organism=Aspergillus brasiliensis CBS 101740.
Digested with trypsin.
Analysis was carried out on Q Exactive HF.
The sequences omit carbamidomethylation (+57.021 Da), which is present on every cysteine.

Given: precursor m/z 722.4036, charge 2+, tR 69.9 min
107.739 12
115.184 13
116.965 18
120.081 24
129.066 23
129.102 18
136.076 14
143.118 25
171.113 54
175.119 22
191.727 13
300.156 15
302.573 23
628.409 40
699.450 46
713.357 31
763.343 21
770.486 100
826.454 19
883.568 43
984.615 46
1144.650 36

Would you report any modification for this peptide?
Modifications to report: none.

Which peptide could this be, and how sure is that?
VAECTLAAVVLAAR
Reliability: very strong, 99%

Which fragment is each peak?
143.12 a2, 171.11 b2, 175.12 y1, 300.16 b3, 628.41 y6, 699.45 y7, 770.49 y8, 883.57 y9, 984.62 y10, 1144.65 y11

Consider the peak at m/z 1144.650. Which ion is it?
m/z 1144.650 = y11; the last 11 residues (CTLAAVVLAAR), charge 1+.